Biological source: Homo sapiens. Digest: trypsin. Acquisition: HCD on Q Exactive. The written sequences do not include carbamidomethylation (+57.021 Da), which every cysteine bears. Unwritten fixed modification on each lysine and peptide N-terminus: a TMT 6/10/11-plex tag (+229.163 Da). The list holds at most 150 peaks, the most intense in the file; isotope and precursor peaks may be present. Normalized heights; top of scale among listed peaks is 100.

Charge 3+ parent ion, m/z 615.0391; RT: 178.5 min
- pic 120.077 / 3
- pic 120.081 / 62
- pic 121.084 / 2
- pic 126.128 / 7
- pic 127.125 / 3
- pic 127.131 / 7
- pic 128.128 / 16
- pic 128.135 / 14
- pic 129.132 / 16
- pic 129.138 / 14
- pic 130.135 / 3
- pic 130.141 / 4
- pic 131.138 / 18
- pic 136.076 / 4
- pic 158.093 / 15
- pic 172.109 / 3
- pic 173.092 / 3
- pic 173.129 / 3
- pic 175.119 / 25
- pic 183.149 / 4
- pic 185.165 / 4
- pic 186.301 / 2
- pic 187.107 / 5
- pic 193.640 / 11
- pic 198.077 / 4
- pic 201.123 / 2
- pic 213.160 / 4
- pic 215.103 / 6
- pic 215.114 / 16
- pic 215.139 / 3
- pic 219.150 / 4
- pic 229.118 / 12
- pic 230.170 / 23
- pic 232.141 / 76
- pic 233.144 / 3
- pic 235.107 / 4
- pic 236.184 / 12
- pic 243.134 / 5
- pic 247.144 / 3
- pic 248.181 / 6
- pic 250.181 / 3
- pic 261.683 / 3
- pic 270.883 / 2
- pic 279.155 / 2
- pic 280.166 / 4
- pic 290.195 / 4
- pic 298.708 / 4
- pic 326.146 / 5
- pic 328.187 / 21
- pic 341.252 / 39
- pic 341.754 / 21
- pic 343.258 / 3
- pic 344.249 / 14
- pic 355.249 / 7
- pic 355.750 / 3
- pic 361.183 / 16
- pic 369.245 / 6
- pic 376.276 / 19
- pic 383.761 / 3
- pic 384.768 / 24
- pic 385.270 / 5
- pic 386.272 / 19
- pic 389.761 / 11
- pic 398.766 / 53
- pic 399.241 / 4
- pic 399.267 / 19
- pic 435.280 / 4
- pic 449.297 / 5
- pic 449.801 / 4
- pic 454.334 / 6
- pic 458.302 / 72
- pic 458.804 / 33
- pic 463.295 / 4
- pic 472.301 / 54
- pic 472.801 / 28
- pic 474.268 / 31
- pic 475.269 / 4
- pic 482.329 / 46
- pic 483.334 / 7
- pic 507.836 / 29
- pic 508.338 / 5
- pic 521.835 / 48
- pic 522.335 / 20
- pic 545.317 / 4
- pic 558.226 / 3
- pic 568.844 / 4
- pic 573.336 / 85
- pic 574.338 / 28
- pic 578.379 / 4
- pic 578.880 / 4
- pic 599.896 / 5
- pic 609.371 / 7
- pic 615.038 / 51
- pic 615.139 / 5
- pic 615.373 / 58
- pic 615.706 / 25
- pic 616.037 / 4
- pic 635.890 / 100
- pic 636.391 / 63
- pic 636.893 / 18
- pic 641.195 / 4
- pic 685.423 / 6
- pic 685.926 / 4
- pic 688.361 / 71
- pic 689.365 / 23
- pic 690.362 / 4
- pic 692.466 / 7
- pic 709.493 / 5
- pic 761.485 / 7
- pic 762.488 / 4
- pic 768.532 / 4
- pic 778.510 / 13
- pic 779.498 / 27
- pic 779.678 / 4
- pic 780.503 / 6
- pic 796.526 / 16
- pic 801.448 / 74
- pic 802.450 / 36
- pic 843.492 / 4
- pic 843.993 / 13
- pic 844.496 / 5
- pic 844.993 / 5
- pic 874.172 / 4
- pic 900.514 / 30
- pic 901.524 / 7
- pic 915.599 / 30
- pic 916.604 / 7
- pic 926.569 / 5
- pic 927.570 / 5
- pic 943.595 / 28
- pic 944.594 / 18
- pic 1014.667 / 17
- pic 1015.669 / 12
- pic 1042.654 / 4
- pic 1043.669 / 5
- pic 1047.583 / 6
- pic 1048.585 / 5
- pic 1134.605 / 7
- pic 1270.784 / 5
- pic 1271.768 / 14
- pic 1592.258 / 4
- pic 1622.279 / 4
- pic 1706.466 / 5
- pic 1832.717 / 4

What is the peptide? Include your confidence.
RLPLSFVLDVLEGR (confidence 99%)

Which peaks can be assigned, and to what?
635.890 b9++, 573.336 y5, 232.141 y2, 801.448 y7, 688.361 y6, 636.391 b9++ 13C, 120.081 F immonium, 615.373 prec+++ 13C, 472.301 b6++, 398.766 b5++, 615.038 prec+++, 521.835 b7++, 482.329 b2-NH3, 802.450 y7 13C, 474.268 y4, 915.599 a6, 900.514 y8, 472.801 b6++ 13C, 574.338 y5 13C, 943.595 b6, 779.498 b5-NH3, 175.119 y1, 615.706 prec+++ 13C2, 230.170 whole tag, 689.365 y6 13C, 328.187 int(VLD), 522.335 b7++ 13C, 399.267 b5++ 13C, 386.272 b1, 636.893 b9++ 13C2, 131.138 reporter, 944.594 b6 13C, 1014.667 a7, 129.132 reporter, 128.128 reporter, 215.114 y2-NH3, 796.526 b5, 361.183 y3, 158.093 y1-NH3, 128.135 reporter, 129.138 reporter, 778.510 b5-H2O, 229.118 int(LD), 1015.669 a7 13C, 193.640 b1++, 389.761 b5-H2O++, 916.604 a6 13C, 127.131 reporter, 355.249 b4++, 692.466 b4-NH3, 483.334 b2-NH3 13C, 126.128 reporter, 901.524 y8 13C, 685.423 b10++, 780.503 b5-NH3 13C, 1047.583 y9, 215.103 int(DV), 187.107 int(DV-CO), 926.569 b6-NH3, 1048.585 y9 13C, 243.134 int(LE), 927.570 b6-NH3 13C, 709.493 b4, 1270.784 b9, 298.708 b3++, 463.295 b6-H2O++, 213.160 int(VL), 219.150 int(FV-CO), 616.037 prec+++ 13C3, 685.926 b10++ 13C, 185.165 int(VL-CO), 578.379 b8++, 578.880 b8++ 13C, 1042.654 b7, 130.141 reporter, 475.269 y4 13C, 768.532 a5, 290.195 b3-NH3++, 235.107 int(SF), 130.135 reporter, 250.181 b2++, 355.750 b4++ 13C, 233.144 y2 13C, 127.125 reporter, 247.144 int(FV), 215.139 int(LE-CO), 173.129 int(LS-CO), 121.084 F immonium 13C, 201.123 int(LS)

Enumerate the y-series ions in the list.
y1, y2, y3, y4, y5, y6, y7, y8 and y9.

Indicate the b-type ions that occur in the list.
b1, b2, b3, b4, b5, b6, b7, b8, b9 and b10.

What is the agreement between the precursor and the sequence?
The mass error is +1.3 ppm, as the calculated m/z is 615.0383.